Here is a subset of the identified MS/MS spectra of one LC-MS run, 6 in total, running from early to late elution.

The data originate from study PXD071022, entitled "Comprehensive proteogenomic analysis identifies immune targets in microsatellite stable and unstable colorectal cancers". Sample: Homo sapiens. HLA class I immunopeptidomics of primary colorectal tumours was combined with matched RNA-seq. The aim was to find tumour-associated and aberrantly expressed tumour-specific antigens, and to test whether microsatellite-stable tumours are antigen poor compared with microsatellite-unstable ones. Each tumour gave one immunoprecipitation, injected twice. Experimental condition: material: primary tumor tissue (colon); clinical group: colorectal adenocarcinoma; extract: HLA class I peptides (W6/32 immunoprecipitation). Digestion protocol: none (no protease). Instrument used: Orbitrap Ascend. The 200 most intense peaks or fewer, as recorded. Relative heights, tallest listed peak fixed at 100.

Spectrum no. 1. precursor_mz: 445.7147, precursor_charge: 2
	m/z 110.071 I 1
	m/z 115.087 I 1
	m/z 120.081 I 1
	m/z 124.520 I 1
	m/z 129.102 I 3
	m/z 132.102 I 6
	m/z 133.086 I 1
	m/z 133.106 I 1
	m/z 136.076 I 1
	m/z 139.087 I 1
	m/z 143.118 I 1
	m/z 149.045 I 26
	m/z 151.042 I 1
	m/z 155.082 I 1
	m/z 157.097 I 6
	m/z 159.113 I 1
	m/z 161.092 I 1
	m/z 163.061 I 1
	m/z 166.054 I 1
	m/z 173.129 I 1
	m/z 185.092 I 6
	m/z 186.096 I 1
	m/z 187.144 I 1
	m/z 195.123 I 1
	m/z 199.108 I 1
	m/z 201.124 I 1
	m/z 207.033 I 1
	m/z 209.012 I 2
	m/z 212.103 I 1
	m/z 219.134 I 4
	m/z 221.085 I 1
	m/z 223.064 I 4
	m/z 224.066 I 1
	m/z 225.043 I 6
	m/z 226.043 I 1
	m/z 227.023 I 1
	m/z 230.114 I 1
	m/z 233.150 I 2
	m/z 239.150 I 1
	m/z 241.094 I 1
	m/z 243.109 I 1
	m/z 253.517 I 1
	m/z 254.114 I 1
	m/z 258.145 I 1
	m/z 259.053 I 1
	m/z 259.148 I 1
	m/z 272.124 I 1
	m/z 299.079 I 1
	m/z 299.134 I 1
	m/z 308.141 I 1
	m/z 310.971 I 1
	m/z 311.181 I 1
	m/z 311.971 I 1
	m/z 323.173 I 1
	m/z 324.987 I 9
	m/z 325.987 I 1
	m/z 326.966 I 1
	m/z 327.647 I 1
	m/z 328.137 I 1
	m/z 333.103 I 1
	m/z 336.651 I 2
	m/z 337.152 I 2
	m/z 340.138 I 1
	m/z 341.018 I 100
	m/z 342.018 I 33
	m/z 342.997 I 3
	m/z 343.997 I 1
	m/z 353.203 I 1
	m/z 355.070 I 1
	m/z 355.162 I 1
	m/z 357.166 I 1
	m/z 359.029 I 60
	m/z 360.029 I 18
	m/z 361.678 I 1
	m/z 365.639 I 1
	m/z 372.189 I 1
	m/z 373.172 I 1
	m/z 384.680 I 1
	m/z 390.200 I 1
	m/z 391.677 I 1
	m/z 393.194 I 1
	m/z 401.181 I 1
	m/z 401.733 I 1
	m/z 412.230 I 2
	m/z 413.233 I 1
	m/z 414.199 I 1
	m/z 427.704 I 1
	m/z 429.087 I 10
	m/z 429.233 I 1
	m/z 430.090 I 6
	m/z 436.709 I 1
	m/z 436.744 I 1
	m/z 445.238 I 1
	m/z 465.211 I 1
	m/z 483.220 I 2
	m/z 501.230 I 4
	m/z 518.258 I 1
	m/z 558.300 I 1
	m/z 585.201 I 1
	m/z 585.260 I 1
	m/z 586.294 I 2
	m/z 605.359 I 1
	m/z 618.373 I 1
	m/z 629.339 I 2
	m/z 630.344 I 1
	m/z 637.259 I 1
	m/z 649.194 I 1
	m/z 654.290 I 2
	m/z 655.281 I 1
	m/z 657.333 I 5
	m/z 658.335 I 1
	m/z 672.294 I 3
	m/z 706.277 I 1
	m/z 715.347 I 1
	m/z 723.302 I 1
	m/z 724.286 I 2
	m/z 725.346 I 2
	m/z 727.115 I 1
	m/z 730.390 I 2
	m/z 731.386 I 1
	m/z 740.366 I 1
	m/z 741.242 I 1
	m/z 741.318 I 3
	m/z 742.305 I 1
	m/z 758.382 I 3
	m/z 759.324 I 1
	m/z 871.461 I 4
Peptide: SPSTQNGSL
Match probability: 0.90
Alternatives: nothing close
Chemical formula: C35H59N11O16
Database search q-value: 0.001
Protein's organism: Homo sapiens
Observed mass: 889.415 Da
Fragment assignments:
m/z 132.10: y1
m/z 133.11: y1 13C
m/z 157.10: a2
m/z 185.09: b2
m/z 186.10: b2 13C
m/z 201.12: y2-18
m/z 219.13: y2
m/z 254.11: b3-18
m/z 258.15: y3-18
m/z 259.15: y3-18 13C
m/z 272.12: b3
m/z 355.16: b4-18
m/z 372.19: y4-18
m/z 373.17: b4
m/z 390.20: y4
m/z 436.71: prec-18^2
m/z 483.22: b5-18
m/z 501.23: b5
m/z 518.26: y5
m/z 654.29: b7-18
m/z 672.29: b7
m/z 741.32: b8-18
m/z 742.31: b8-17
m/z 759.32: b8

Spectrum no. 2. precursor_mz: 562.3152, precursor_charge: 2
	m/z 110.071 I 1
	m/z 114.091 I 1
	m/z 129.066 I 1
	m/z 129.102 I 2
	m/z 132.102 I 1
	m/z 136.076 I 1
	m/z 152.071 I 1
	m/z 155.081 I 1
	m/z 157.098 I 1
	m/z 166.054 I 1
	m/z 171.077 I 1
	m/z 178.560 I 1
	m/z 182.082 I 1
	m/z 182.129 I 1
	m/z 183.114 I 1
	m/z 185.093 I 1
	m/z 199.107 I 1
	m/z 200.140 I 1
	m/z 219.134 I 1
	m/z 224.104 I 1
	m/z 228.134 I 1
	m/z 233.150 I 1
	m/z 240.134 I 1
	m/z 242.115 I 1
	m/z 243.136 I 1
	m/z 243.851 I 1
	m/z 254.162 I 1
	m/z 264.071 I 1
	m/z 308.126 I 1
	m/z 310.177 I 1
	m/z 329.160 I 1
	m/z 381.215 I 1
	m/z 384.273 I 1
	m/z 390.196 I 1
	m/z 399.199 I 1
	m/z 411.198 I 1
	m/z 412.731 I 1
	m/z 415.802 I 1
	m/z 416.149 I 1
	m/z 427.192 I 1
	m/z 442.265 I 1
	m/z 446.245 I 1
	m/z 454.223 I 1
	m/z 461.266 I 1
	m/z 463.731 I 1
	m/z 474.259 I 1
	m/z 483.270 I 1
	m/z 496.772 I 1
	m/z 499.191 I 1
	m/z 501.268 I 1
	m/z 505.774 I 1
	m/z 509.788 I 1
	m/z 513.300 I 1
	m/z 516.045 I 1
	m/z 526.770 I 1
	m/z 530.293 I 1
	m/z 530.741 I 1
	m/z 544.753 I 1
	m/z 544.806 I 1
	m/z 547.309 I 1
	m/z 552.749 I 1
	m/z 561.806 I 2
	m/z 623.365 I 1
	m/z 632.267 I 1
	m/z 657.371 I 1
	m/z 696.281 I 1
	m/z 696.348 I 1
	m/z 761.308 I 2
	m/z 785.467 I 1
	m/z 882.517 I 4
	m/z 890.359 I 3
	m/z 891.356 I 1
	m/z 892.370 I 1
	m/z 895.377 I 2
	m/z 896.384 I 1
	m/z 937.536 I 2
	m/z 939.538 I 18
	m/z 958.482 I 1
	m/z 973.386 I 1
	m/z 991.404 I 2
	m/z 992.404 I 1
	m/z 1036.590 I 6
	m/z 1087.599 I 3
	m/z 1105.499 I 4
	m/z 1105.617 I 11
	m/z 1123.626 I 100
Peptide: SPGPKRPGNTL
Match probability: 0.90
Alternatives: nothing close
Chemical formula: C48H82N16O15
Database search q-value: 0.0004
Protein's organism: Homo sapiens
Observed mass: 1122.616 Da
Fragment assignments:
m/z 114.09: y1-18
m/z 132.10: y1
m/z 157.10: a2
m/z 185.09: b2
m/z 224.10: b3-18
m/z 233.15: y2
m/z 242.12: b3
m/z 446.25: b9^2
m/z 461.27: y9-18^2
m/z 496.77: b10^2
m/z 501.27: y5
m/z 509.79: y10-18^2
m/z 623.37: b6
m/z 657.37: y6
m/z 785.47: y7
m/z 882.52: y8
m/z 939.54: y9
m/z 1036.59: y10
m/z 1123.63: prec

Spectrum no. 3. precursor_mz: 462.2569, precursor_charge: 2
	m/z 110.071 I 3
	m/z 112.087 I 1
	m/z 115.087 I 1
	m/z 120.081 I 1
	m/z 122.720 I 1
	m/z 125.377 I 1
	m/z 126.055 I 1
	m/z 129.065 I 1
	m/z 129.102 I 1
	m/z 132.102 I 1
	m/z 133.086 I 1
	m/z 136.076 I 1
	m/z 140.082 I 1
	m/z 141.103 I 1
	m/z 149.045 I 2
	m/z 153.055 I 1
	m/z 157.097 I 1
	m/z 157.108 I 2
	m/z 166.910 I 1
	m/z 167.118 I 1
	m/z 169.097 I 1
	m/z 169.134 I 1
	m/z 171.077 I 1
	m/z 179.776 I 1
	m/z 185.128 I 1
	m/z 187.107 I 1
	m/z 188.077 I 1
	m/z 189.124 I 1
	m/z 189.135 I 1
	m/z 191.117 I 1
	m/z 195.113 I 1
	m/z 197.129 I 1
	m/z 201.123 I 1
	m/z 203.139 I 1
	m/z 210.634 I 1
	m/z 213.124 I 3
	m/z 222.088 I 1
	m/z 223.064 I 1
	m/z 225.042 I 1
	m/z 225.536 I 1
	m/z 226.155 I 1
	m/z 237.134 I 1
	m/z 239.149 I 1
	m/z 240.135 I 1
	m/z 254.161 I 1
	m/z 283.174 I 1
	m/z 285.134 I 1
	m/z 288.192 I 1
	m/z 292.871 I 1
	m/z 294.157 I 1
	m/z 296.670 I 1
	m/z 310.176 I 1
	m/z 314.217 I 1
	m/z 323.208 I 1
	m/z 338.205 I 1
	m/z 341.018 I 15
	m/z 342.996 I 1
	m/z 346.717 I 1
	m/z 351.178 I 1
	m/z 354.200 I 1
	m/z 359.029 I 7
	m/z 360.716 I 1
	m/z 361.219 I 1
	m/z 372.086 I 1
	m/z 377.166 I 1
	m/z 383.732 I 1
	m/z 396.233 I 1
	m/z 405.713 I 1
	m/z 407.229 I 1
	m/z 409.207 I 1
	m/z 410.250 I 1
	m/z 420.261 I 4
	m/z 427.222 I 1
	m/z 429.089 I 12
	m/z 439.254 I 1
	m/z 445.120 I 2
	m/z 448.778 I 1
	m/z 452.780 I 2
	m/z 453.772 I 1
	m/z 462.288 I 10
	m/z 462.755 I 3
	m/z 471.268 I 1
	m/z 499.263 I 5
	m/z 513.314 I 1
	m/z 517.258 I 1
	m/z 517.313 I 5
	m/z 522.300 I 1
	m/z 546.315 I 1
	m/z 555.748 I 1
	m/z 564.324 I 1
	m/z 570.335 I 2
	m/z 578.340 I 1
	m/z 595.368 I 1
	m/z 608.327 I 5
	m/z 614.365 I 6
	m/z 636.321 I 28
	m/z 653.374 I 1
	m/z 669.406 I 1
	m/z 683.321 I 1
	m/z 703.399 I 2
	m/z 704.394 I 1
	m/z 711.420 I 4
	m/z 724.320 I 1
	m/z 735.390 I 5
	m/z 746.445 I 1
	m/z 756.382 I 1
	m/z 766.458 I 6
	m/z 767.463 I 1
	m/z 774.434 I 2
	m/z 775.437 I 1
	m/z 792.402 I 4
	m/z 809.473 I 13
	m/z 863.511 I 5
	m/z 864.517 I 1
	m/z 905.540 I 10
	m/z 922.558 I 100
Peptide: RPSSAHVGL
Match probability: 0.99
Alternatives: nothing close
Chemical formula: C39H66N14O12
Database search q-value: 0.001
Protein's organism: Homo sapiens
Observed mass: 922.499 Da
Fragment assignments:
m/z 110.07: immonium H
m/z 112.09: immonium R-17
m/z 132.10: y1
m/z 189.12: y2
m/z 237.13: b2-17
m/z 254.16: b2
m/z 288.19: y3
m/z 471.27: a5
m/z 499.26: b5
m/z 608.33: a6
m/z 636.32: b6
m/z 735.39: b7
m/z 792.40: b8
Likely interfering peptide: KPPPPPPPP [z=2] - y2 213.12, b2 226.16, y3 310.18, b3 323.21, y4 407.23, b4 420.26, b5 517.31, b6 614.37, b7 711.42

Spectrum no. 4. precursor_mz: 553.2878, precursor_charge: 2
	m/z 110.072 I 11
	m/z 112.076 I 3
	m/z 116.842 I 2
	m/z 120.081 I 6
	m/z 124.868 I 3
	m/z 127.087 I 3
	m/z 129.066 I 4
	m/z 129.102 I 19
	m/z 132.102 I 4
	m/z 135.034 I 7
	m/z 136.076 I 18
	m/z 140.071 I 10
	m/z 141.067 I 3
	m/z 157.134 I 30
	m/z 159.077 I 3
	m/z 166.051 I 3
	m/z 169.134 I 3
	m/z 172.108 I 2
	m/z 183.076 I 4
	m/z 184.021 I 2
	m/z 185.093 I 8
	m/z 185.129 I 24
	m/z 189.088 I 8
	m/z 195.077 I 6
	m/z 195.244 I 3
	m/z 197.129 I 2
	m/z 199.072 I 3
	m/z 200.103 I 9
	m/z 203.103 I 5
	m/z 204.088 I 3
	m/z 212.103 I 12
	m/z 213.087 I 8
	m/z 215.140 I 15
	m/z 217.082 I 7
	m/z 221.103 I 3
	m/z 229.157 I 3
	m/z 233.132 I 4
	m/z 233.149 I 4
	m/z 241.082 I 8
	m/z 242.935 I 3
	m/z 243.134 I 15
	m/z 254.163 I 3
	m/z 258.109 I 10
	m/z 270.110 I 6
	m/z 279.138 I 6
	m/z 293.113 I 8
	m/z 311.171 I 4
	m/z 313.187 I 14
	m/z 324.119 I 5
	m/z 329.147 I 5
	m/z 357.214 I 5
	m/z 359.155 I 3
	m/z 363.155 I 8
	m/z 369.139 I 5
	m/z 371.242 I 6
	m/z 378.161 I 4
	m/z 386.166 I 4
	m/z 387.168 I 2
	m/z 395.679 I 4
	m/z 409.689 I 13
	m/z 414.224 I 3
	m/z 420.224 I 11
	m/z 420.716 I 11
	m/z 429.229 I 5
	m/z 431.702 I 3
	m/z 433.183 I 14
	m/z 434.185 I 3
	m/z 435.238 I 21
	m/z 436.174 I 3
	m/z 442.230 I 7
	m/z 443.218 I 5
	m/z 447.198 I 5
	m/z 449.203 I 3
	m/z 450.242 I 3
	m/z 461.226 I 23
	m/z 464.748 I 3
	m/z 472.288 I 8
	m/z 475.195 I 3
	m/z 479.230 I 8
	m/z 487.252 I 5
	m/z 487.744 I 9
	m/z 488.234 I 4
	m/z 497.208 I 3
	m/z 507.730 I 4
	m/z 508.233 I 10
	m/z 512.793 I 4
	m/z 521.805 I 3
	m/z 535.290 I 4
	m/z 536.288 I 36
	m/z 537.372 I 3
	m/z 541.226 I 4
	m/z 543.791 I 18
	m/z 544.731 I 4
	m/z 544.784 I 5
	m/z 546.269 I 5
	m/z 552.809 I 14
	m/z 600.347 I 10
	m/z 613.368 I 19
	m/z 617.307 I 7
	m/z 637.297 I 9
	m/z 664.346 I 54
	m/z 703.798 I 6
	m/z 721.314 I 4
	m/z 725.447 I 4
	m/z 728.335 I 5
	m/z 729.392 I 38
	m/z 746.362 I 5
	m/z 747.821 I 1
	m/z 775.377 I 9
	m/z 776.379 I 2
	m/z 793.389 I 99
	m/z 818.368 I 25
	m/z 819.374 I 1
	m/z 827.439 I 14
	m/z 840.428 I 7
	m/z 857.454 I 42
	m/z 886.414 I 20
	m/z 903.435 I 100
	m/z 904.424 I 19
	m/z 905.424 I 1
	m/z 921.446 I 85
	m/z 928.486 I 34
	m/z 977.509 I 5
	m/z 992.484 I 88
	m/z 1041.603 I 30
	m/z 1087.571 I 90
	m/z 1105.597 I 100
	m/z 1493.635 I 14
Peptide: IAQEQTRM[+15.9949]L
Match probability: 0.99
Alternatives: nothing close
Chemical formula: C45H80N14O16S
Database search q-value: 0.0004
Protein's organism: Homo sapiens
Observed mass: 1104.561 Da
Fragment assignments:
m/z 132.10: y1
m/z 157.13: a2
m/z 172.11: internal AQ-28
m/z 185.13: b2
m/z 200.10: internal AQ
m/z 215.14: y2-64
m/z 258.11: internal QE
m/z 279.14: y2
m/z 313.19: b3
m/z 329.15: internal AQE
m/z 359.16: internal EQT
m/z 371.24: y3-64
m/z 386.17: internal QEQ
m/z 414.22: b7^2
m/z 429.23: y7-64^2
m/z 435.24: y3
m/z 442.23: b4
m/z 461.23: y7^2
m/z 472.29: y4-64
m/z 479.23: b8-17^2
m/z 487.74: b8^2
m/z 488.23: y8-17^2
m/z 536.29: y4
m/z 600.35: y5-64
m/z 664.35: y5
m/z 729.39: y6-64
m/z 775.38: y6-18
m/z 776.38: y6-18 13C
m/z 793.39: y6
m/z 827.44: b7
m/z 857.45: y7-64
m/z 903.44: y7-18
m/z 904.42: y7-17
m/z 905.42: y7-17 13C
m/z 921.45: y7
m/z 928.49: y8-64
m/z 992.48: y8

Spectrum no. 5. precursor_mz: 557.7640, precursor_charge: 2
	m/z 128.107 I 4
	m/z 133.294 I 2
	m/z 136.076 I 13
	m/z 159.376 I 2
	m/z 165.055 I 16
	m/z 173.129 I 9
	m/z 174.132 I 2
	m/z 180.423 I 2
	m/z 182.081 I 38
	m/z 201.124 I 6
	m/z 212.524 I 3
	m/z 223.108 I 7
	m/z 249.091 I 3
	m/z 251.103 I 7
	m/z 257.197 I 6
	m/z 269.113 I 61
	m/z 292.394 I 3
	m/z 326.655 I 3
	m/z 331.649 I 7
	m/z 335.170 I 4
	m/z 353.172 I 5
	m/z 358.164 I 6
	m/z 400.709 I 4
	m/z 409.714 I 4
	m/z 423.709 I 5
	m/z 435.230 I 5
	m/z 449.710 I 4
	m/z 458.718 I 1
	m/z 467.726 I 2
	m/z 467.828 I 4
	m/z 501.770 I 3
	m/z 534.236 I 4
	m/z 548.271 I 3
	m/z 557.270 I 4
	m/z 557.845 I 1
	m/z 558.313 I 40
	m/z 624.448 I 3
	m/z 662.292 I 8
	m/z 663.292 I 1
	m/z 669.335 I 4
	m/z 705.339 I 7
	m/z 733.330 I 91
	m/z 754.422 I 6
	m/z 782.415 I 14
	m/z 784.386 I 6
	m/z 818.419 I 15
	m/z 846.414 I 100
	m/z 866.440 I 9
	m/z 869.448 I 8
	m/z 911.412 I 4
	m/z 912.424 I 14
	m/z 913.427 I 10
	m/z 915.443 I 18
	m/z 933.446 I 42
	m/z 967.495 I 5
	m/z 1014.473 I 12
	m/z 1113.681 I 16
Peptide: M[+15.9949]TERQALSY
Match probability: 0.99
Alternatives: nothing close
Chemical formula: C46H75N13O17S
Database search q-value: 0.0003
Protein's organism: Homo sapiens
Observed mass: 1113.513 Da
Fragment assignments:
m/z 136.08: immonium Y
m/z 173.13: internal LS-28
m/z 174.13: internal LS-28 13C
m/z 182.08: y1
m/z 201.12: internal LS
m/z 249.09: b2
m/z 251.10: y2-18
m/z 269.11: y2
m/z 331.65: b5^2
m/z 358.16: b6-18^2
m/z 423.71: b7^2
m/z 458.72: b8-17^2
m/z 534.24: b4
m/z 662.29: b5
m/z 663.29: b5 13C
m/z 669.34: b6-64
m/z 705.34: a6
m/z 733.33: b6
m/z 782.42: b7-64
m/z 818.42: a7
m/z 846.41: b7
m/z 866.44: y7
m/z 869.45: b8-64
m/z 915.44: b8-18
m/z 933.45: b8

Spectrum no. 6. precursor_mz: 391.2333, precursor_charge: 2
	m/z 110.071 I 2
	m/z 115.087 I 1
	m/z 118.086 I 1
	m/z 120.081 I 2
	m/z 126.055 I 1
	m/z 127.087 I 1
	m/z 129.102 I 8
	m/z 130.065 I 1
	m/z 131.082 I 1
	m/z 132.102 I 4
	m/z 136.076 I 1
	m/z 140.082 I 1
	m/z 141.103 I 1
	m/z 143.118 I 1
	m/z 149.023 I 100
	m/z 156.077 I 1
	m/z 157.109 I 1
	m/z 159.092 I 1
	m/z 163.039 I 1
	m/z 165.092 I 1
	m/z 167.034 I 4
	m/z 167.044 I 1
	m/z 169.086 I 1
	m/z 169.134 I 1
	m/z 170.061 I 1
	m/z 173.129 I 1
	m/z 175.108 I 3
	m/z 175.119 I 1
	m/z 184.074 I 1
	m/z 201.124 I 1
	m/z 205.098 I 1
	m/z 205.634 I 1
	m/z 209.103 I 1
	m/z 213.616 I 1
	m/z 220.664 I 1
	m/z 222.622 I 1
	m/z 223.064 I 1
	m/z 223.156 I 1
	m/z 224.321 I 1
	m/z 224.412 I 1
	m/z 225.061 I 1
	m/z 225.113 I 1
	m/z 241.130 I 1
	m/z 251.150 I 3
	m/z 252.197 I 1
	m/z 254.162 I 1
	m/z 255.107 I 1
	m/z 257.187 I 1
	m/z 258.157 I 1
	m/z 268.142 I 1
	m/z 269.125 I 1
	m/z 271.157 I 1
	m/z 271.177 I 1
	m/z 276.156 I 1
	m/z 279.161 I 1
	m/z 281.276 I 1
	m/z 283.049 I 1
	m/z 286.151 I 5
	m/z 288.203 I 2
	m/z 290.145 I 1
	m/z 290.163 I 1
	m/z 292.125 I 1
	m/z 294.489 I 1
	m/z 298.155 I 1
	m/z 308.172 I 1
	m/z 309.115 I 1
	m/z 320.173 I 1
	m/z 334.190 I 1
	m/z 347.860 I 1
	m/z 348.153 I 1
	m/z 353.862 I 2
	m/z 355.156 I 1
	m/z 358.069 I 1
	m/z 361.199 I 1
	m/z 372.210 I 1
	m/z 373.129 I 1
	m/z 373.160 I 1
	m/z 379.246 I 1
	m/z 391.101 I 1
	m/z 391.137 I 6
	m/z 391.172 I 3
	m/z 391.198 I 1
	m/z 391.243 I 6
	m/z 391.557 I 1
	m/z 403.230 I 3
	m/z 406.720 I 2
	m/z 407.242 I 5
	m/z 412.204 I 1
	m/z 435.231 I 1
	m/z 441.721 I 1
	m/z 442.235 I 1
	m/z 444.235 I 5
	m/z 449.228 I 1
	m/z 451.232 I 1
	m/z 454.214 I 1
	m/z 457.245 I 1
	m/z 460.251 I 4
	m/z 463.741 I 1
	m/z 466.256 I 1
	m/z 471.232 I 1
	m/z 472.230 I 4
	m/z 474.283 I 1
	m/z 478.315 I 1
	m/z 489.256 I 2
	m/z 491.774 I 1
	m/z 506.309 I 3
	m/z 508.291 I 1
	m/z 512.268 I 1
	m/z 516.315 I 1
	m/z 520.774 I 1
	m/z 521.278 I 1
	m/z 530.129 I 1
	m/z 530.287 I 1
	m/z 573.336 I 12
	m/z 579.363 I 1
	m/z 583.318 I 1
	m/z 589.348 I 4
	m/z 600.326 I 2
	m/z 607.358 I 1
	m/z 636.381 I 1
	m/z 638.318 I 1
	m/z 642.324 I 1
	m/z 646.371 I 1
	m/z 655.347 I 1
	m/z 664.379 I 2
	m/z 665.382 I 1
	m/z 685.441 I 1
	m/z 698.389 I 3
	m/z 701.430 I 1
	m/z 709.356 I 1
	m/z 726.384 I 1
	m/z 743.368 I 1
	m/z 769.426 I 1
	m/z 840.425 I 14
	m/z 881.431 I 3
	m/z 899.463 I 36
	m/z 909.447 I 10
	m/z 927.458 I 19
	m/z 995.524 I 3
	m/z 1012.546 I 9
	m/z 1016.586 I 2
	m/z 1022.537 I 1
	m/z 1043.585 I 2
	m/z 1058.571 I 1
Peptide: HLGVVTGV
Match probability: 0.90
Alternatives: nothing close
Chemical formula: C35H60N10O10
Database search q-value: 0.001
Protein's organism: Homo sapiens
Observed mass: 780.452 Da
Fragment assignments:
m/z 110.07: immonium H
m/z 118.09: y1
m/z 175.11: y2
m/z 223.16: a2
m/z 251.15: b2
m/z 276.16: y3
m/z 290.16: b3-18
m/z 308.17: b3
m/z 379.25: a4
m/z 407.24: b4
m/z 478.32: a5
m/z 506.31: b5
m/z 579.36: a6
m/z 589.35: b6-18
m/z 607.36: b6
m/z 636.38: a7
m/z 646.37: b7-18
m/z 664.38: b7
m/z 665.38: b7 13C
Likely interfering peptide: REWKGIDRL [z=3] - y1 132.10, b2 286.15, y2 288.20, y3 403.23, b3 472.23, y4 516.32, y5 573.34, b4 600.33, y6 701.43